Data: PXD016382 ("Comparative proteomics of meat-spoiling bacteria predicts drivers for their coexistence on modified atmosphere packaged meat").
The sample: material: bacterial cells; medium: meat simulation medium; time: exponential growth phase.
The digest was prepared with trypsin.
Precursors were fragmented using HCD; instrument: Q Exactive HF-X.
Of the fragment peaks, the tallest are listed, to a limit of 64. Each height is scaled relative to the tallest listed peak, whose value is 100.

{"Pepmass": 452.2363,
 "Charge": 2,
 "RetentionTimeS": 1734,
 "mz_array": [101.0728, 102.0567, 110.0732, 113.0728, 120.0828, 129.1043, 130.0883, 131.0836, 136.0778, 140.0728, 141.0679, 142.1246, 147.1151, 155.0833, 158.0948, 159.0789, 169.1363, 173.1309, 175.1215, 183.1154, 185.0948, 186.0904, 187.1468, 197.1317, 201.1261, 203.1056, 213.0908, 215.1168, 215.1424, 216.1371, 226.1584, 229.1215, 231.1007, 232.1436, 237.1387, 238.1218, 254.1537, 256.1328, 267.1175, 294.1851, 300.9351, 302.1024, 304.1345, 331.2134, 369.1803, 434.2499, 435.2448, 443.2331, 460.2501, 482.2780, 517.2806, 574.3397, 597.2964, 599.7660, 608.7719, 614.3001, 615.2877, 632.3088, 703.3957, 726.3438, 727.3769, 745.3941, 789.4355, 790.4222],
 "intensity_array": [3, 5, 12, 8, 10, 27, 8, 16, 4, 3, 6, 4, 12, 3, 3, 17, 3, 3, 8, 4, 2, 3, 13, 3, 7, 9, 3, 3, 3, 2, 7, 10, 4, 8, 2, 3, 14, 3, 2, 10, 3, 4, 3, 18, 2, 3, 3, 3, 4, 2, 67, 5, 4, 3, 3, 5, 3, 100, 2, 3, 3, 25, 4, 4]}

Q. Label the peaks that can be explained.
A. 102.0567 -> immonium E, 131.0836 -> a2+, 141.0679 -> b2-H2O+, 158.0948 -> y1-NH3+, 159.0789 -> b2+, 175.1215 -> y1+, 187.1468 -> int TI-CO, 197.1317 -> int TI-H2O, 201.1261 -> int ID-CO, 215.1168 -> y2-NH3+, 215.1424 -> int TI, 229.1215 -> int ID, 232.1436 -> y2+, 254.1537 -> b3-H2O+, 302.1024 -> int DGE, 331.2134 -> y3+, 369.1803 -> b4-H2O+, 443.2331 -> precursor-H2O++, 517.2806 -> y5+, 614.3001 -> y6-H2O+, 615.2877 -> y6-NH3+, 632.3088 -> y6+, 727.3769 -> y7-H2O+, 745.3941 -> y7+

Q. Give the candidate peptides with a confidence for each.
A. GTIDGEVGR
Estimated confidence: very strong
Other possibilities: none

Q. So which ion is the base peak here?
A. The annotation at m/z 632.3088 is y6+, which stands for the last 6 residues (DGEVGR), charge 1+.

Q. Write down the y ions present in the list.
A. y1, y2, y3, y5, y6 and y7.

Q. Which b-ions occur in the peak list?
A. b2.